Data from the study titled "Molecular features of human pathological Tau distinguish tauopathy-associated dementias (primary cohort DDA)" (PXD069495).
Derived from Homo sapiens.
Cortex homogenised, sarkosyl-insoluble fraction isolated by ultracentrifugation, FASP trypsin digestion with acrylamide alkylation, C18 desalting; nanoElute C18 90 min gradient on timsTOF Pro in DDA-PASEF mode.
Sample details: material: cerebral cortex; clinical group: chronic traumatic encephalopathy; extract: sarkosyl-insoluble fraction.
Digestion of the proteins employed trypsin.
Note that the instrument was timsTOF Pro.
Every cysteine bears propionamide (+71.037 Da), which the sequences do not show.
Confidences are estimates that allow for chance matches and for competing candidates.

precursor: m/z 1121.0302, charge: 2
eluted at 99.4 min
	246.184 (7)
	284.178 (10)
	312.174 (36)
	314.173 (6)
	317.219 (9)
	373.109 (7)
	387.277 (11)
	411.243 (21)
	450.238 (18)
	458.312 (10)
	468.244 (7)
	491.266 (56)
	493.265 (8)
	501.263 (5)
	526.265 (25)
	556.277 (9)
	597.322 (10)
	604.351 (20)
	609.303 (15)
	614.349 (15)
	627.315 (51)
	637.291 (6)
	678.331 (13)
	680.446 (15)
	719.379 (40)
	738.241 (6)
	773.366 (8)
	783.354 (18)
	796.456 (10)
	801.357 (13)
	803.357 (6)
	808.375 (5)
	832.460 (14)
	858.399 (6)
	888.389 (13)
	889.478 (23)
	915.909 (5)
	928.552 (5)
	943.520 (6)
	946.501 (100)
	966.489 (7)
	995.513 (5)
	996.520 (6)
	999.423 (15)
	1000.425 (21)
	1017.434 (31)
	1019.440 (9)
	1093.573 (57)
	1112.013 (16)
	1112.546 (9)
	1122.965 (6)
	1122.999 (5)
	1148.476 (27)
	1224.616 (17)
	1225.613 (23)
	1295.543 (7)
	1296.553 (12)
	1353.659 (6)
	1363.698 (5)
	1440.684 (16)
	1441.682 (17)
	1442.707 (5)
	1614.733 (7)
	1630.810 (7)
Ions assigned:
246.184 → y2 +VK
317.219 → y3 +A
491.266 → y4 +C
604.351 → y5 +I
719.379 → y6 +D
832.460 → y7 +L
889.478 → y8 +G
946.501 → y9 +G
1093.573 → y10 +F
1224.616 → y11 +M
1353.659 → y12 +E
1440.684 → y13 +S
1614.733 → y14 +C
627.315 → b5
801.357 → b6 +C
888.389 → b7 +S
1017.434 → b8 +E
1148.476 → b9 +M
1295.543 → b10 +F
609.303 → b5-H2O
783.354 → b6-H2O
999.423 → b8-H2O
773.366 → a6
1112.013 → precursor-H2O++
1225.613 → y11 13C
1441.682 → y13 13C
Sequence: (+26.02)-LWVDSCSEMFGGLDICAVK (prob. 90%)
Monoisotopic mass: 2240.0316 Da
Mass error: +6.4 ppm
Matched intensity: 62%
Backbone bonds with an ion: 13 of 18
Organism: Homo sapiens
Measured neutral mass: 2240.046 Da